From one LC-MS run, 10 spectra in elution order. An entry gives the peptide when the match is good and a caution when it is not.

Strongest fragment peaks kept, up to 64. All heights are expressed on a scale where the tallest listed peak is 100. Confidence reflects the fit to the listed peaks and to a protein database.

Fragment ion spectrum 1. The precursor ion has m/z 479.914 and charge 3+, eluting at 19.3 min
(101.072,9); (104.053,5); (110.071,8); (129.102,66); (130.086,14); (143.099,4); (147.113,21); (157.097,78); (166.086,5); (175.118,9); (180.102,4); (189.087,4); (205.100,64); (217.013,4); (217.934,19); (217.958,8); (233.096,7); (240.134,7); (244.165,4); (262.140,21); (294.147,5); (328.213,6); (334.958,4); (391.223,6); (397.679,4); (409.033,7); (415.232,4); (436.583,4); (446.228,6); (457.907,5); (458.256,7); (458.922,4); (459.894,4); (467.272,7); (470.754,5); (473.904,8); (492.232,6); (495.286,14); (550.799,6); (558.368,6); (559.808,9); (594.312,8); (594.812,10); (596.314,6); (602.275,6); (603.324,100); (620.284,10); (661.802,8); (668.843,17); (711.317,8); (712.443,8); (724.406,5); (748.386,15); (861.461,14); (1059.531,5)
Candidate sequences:
1. TMSEKLKQTEDK - high
PTMs: none
Theoretical neutral mass: 1436.7181 Da
Species: Mus musculus
Peak labels:
* 101.072 = imm(Q)
* 104.053 = imm(M)
* 129.102 = y_1-H2O+
* 130.086 = y_1-NH3+
* 147.113 = y_1+
* 205.100 = a_2+
* 233.096 = b_2+
* 262.140 = y_2+
* 446.228 = y_11+++
* 473.904 = precursor-H2O+++
* 492.232 = y_4+
* 495.286 = y_8++
* 550.799 = y_9-H2O++
* 559.808 = y_9++
* 594.312 = y_10-H2O++
* 594.812 = y_10-NH3++
* 602.275 = y_5-H2O+
* 603.324 = y_10++
* 620.284 = y_5+
* 668.843 = y_11++
* 748.386 = y_6+
* 861.461 = y_7+

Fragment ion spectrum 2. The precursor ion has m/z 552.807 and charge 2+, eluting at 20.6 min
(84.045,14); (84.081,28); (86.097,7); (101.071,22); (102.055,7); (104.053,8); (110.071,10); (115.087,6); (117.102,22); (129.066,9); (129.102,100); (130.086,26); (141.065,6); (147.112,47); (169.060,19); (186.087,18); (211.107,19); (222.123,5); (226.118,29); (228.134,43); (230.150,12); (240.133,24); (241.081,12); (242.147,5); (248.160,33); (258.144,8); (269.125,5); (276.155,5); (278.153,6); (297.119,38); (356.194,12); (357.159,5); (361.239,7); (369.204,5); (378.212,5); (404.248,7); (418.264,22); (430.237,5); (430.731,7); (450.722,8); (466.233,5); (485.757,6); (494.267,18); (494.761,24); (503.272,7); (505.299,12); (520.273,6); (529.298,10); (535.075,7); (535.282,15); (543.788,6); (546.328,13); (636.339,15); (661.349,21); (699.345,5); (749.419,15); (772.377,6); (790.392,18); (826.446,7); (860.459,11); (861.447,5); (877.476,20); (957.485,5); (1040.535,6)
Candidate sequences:
1. VQQLMTKEK - high
PTMs: none
Theoretical neutral mass: 1103.6009 Da
Species: Mus musculus
Peak labels:
* 84.045 = imm(E-H2O)
* 84.081 = imm(K-NH3)
* 86.097 = imm(L/I)
* 101.071 = imm(Q)
* 102.055 = imm(E)
* 104.053 = imm(M)
* 129.102 = y_1-H2O+
* 130.086 = y_1-NH3+
* 147.112 = y_1+
* 211.107 = b_2-NH3+
* 228.134 = b_2+
* 258.144 = y_2-H2O+
* 276.155 = y_2+
* 356.194 = b_3+
* 404.248 = y_3+
* 430.237 = y_7-H2O++
* 430.731 = y_7-NH3++
* 494.267 = y_8-H2O++
* 494.761 = y_8-NH3++
* 503.272 = y_8++
* 505.299 = y_4+
* 636.339 = y_5+
* 749.419 = y_6+
* 860.459 = y_7-NH3+
* 877.476 = y_7+

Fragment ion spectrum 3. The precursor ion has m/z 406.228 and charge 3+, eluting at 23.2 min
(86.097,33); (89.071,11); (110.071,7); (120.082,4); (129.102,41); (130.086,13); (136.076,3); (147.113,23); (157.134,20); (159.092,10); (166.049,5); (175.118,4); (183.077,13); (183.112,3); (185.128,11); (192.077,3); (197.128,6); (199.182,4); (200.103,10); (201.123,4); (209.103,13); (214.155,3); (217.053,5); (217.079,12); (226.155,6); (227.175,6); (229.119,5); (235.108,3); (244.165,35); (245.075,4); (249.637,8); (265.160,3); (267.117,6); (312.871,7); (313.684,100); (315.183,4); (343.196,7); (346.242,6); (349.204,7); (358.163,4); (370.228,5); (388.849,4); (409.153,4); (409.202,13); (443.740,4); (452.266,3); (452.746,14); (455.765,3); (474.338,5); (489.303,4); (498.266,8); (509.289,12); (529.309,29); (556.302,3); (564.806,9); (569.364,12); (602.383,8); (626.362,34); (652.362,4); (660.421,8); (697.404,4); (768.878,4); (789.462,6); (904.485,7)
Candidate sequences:
1. AQLDEWKAKK - high
PTMs: none
Theoretical neutral mass: 1215.6612 Da
Species: Mus musculus
Peak labels:
* 86.097 = imm(L/I)
* 129.102 = y_1-H2O+
* 130.086 = y_1-NH3+
* 147.113 = y_1+
* 159.092 = imm(W)
* 183.077 = b_2-NH3+
* 200.103 = b_2+
* 346.242 = y_3+
* 443.740 = y_7-H2O++
* 452.746 = y_7++
* 474.338 = y_4+
* 509.289 = y_8++
* 564.806 = y_9-NH3++
* 660.421 = y_5+
* 789.462 = y_6+
* 904.485 = y_7+

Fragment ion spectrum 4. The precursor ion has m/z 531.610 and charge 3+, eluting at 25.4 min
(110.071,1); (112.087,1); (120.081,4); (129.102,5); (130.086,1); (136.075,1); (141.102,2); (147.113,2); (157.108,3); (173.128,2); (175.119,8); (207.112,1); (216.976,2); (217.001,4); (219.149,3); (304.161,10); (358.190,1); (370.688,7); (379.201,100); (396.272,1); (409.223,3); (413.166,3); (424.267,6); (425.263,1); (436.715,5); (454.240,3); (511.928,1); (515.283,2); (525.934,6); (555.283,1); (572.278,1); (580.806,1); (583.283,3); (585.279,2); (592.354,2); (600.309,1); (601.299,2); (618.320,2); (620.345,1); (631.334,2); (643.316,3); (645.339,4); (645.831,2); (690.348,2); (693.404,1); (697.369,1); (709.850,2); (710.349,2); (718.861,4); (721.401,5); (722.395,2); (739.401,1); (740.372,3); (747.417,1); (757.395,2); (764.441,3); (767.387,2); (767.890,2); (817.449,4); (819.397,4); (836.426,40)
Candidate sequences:
1. RGPLPAEDPAREER - high
PTMs: none
Theoretical neutral mass: 1591.8067 Da
Species: Mus musculus
Peak labels:
* 112.087 = imm(R-NH3)
* 157.108 = y_1-H2O+
* 175.119 = y_1+
* 304.161 = y_2+
* 370.688 = y_6-NH3++
* 379.201 = y_6++
* 396.272 = a_4+
* 413.166 = internal-PAED
* 424.267 = b_4+
* 436.715 = y_7++
* 454.240 = internal-PARE
* 525.934 = precursor-NH3+++
* 572.278 = y_4-NH3+
* 583.283 = internal-PAREE
* 585.279 = y_10++
* 592.354 = b_6+
* 643.316 = y_5-NH3+
* 645.339 = b_12++
* 690.348 = y_12++
* 693.404 = a_7+
* 709.850 = b_13++
* 710.349 = y_13-NH3++
* 718.861 = y_13++
* 721.401 = b_7+
* 740.372 = y_6-NH3+
* 757.395 = y_6+
* 819.397 = b_8-NH3+
* 836.426 = b_8+

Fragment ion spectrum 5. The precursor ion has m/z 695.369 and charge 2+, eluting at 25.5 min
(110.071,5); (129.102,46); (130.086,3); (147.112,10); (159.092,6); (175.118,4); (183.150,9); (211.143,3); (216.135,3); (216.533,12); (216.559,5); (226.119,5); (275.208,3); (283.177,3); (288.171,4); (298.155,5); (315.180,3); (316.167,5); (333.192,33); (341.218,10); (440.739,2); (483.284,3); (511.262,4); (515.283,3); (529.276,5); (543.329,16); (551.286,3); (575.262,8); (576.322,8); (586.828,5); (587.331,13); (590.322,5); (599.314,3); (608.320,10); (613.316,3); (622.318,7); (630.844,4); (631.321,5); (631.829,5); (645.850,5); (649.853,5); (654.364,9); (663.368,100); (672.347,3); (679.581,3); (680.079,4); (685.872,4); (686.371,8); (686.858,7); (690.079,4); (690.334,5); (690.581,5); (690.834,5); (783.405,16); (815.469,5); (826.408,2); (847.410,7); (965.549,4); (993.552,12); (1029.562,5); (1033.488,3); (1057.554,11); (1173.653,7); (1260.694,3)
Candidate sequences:
1. GM(ox)RVDGSKPIWK - fairly high
PTMs: oxidation on M2
Theoretical neutral mass: 1388.7235 Da
Species: Mus musculus
Peak labels:
* 129.102 = y_1-H2O+
* 130.086 = y_1-NH3+
* 147.112 = y_1+
* 159.092 = imm(W)
* 315.180 = y_2-H2O+
* 316.167 = y_2-NH3+
* 333.192 = y_2+
* 511.262 = b_5-CH4SO+
* 515.283 = y_9++
* 529.276 = b_10++
* 543.329 = y_4+
* 575.262 = b_5+
* 613.316 = b_11-H2O++
* 622.318 = b_11++
* 663.368 = precursor-CH4SO++
* 686.371 = precursor-H2O++
* 686.858 = precursor-NH3++
* 783.405 = b_8-CH4SO+
* 815.469 = y_7+
* 847.410 = b_8+
* 993.552 = b_10-CH4SO+
* 1029.562 = y_9+
* 1057.554 = b_10+

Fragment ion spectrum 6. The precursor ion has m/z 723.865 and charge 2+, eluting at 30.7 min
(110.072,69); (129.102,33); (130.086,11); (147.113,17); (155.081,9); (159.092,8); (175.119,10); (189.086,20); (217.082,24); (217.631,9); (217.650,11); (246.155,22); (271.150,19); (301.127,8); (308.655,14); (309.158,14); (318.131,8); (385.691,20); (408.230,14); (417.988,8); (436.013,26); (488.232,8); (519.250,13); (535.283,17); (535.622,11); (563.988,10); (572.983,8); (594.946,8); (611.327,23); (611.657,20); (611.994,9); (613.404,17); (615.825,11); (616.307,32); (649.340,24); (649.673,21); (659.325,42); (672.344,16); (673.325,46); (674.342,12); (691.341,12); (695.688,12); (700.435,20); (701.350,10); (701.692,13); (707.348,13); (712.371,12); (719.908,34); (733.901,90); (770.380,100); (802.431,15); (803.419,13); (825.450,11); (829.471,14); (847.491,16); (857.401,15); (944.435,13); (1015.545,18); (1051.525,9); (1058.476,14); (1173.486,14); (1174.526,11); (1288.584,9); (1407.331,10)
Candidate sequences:
1. SETNWESPKQIK - fairly high
PTMs: none
Theoretical neutral mass: 1445.7151 Da
Species: Mus musculus
Peak labels:
* 129.102 = y_1-H2O+
* 130.086 = y_1-NH3+
* 147.113 = y_1+
* 159.092 = imm(W)
* 189.086 = a_2+
* 217.082 = b_2+
* 318.131 = b_3+
* 613.404 = y_5+
* 615.825 = y_10++
* 700.435 = y_6+
* 829.471 = y_7+
* 1015.545 = y_8+
Probable co-eluting peptide: GGRPGLSSLPPRGPHHLDNSSPGPGSEAR [z=4] - y_1+ 175.119, y_2+ 246.155, b_3+ 271.150, y_5+ 519.250, y_6+ 616.307, y_7+ 673.325, b_8+ 712.371, y_8+ 770.380

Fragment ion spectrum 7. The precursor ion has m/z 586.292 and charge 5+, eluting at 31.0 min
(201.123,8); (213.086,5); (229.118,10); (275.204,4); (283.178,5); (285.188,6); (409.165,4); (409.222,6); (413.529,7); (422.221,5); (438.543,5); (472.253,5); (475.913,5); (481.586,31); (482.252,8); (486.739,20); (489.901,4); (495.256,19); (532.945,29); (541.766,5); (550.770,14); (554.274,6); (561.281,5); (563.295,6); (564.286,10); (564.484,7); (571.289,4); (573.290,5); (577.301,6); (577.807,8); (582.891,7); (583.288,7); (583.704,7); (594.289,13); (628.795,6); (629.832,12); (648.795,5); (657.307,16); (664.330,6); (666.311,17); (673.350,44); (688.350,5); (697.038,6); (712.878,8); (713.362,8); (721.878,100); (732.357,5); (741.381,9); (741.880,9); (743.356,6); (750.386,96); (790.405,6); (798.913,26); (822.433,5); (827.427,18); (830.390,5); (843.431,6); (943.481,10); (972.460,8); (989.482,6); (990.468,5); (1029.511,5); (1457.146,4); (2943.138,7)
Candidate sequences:
1. AAKERESAEQSSGPGPSLRPQNSTTWR - high
PTMs: none
Theoretical neutral mass: 2926.4282 Da
Species: Mus musculus
Peak labels:
* 201.123 = internal-SL
* 422.221 = b_8++
* 481.586 = y_12+++
* 486.739 = b_9++
* 532.945 = y_14+++
* 541.766 = b_10-H2O++
* 550.770 = b_10++
* 563.295 = y_4+
* 564.286 = y_9-H2O++
* 573.290 = y_9++
* 582.891 = precursor-NH3^5
* 594.289 = b_11++
* 628.795 = b_12-H2O++
* 629.832 = y_10++
* 657.307 = b_13-H2O++
* 666.311 = b_13++
* 673.350 = y_11++
* 712.878 = y_12-H2O++
* 713.362 = y_12-NH3++
* 721.878 = y_12++
* 741.381 = y_13-H2O++
* 741.880 = y_13-NH3++
* 743.356 = b_15++
* 750.386 = y_13++
* 790.405 = y_14-NH3++
* 798.913 = y_14++
* 827.427 = y_15++
* 843.431 = b_8+
* 972.460 = b_9+
* 989.482 = y_8+

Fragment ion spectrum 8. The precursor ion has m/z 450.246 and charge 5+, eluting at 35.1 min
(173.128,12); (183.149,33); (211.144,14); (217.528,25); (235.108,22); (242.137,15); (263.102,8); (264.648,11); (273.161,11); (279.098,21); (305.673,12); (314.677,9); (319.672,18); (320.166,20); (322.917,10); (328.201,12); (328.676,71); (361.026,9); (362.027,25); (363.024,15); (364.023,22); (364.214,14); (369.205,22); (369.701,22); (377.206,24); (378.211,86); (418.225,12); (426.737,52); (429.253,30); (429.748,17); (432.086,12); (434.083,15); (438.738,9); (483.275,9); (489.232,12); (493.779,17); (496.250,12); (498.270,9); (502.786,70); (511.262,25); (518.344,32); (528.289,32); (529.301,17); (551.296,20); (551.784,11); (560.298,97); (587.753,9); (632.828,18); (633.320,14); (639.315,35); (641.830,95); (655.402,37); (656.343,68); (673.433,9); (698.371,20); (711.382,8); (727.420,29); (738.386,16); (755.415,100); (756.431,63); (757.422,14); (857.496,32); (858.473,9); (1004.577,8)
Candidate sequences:
1. (ac)-SKRNQVSYVRPAEPAFLSR - low
Peak labels:
* 264.648 = b_4++
* 319.672 = b_5-H2O++
* 320.166 = b_5-NH3++
* 328.676 = b_5++
* 369.205 = b_6-H2O++
* 369.701 = b_6-NH3++
* 378.211 = b_6++
* 498.270 = y_13+++
* 511.262 = b_4-NH3+
* 528.289 = b_4+
* 639.315 = b_5-NH3+
* 656.343 = b_5+
* 727.420 = a_6+
* 738.386 = b_6-NH3+
* 755.415 = b_6+

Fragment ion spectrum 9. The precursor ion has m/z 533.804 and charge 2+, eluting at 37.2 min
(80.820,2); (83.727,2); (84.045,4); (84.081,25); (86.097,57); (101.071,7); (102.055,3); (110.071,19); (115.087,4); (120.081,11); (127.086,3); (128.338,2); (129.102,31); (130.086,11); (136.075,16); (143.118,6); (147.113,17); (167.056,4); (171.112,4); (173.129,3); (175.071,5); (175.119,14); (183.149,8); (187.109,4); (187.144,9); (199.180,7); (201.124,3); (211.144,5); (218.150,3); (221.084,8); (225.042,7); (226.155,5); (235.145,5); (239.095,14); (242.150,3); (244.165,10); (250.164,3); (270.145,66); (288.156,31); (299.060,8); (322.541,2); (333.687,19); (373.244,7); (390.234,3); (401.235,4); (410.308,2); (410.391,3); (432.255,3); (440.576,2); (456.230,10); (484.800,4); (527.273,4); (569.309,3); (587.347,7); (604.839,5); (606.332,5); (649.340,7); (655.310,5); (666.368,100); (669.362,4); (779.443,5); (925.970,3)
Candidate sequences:
1. SSLIPISGHR - high
PTMs: none
Theoretical neutral mass: 1065.5931 Da
Species: Mus musculus
Peak labels:
* 86.097 = imm(L/I)
* 110.071 = imm(H)
* 173.129 = internal-SL-CO
* 175.071 = b_2+
* 175.119 = y_1+
* 183.149 = internal-IP-CO
* 201.124 = internal-SL
* 211.144 = internal-IP
* 270.145 = b_3-H2O+
* 288.156 = b_3+
* 333.687 = y_6++
* 373.244 = a_4+
* 390.234 = y_7++
* 401.235 = b_4+
* 456.230 = y_4+
* 569.309 = y_5+
* 649.340 = y_6-NH3+
* 666.368 = y_6+
* 779.443 = y_7+

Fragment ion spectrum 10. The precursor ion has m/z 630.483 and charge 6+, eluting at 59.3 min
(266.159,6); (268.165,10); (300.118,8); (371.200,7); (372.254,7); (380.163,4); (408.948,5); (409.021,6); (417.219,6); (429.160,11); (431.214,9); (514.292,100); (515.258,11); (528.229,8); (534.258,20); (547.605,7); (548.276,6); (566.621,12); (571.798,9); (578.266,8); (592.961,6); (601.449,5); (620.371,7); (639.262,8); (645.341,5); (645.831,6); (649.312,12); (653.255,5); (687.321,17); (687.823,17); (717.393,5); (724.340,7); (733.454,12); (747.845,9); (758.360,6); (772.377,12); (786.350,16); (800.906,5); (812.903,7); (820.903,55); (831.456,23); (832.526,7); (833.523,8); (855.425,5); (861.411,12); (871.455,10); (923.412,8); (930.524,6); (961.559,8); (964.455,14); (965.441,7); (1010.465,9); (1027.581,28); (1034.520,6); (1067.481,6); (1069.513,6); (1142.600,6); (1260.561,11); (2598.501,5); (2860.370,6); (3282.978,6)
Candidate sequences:
1. KHPFYTSPALFMANHGQPIPGLISYSHHATGSADK - fairly high
PTMs: none
Theoretical neutral mass: 3776.8522 Da
Species: Mus musculus
Peak labels:
* 266.159 = b_2+
* 268.165 = internal-IPG
* 380.163 = internal-ANHG
* 431.214 = b_7++
* 515.258 = b_9++
* 547.605 = y_16+++
* 571.798 = b_10++
* 578.266 = y_11-H2O++
* 645.341 = b_11++
* 649.312 = y_7+
* 687.321 = y_13++
* 687.823 = y_13++ iso1
* 772.377 = y_15++
* 820.903 = y_16++
* 861.411 = b_7+
* 964.455 = b_17++
* 1010.465 = y_10+
* 1142.600 = b_10+
* 1260.561 = y_12+

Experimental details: This sample is of Mus musculus origin. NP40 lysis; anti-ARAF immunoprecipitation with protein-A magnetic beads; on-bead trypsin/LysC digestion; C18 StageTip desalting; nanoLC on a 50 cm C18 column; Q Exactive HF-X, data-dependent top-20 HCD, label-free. Sample conditions: strain: NRAS-mutated mouse melanoma cells; material: cultured melanoma cells; medium: HAM F-12 with 10% fetal bovine serum; extract: anti-ARAF immunoprecipitation, on-bead tryptic digest. Enzyme used for proteolysis: trypsin. Recorded with HCD fragmentation (instrument: Q Exactive HF-X).